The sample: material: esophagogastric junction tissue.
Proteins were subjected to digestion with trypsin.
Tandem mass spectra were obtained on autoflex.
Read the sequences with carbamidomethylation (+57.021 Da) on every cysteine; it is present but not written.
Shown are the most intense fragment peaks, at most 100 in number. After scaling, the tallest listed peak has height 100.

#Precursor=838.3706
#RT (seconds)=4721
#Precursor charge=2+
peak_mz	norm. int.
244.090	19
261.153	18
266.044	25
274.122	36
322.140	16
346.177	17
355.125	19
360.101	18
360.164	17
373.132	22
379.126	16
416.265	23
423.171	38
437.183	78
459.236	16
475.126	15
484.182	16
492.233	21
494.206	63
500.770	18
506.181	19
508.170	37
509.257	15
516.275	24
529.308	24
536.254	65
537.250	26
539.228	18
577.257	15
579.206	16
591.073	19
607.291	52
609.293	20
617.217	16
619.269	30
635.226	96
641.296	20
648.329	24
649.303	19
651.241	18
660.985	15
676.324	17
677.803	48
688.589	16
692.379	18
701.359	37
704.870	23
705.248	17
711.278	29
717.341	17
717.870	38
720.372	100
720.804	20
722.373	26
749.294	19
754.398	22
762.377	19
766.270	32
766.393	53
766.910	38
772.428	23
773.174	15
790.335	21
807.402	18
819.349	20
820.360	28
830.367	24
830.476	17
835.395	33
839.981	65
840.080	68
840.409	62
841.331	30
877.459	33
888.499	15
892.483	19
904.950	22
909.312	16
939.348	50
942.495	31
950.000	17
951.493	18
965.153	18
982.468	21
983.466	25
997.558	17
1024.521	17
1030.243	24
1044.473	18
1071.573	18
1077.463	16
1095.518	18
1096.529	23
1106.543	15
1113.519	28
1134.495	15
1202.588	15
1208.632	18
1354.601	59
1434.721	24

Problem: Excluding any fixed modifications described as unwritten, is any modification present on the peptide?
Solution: No, there is none to report.

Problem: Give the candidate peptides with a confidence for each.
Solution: LCYVALDFENEMAT (0.99)

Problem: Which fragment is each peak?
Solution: y3 +MAT 322.140, y7 841.331, b2 +LC 274.122, b3 +Y 437.183, b4 +V 536.254, b5 +A 607.291, b6 +L 720.372, b7 +D 835.395, b8 +F 982.468, b11 +ENE 1354.601, y8-NH3 939.348, a6 692.379, a7 807.402, b8 iso1 983.466

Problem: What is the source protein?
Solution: Actin, alpha skeletal muscle (ACTA1, P68133), residues 218 to 231 (other genes whose proteins hold it: 3).

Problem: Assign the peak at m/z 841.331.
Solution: The peak at m/z 841.331 is assigned to y7, which represents the last 7 residues (FENEMAT), charge 1+.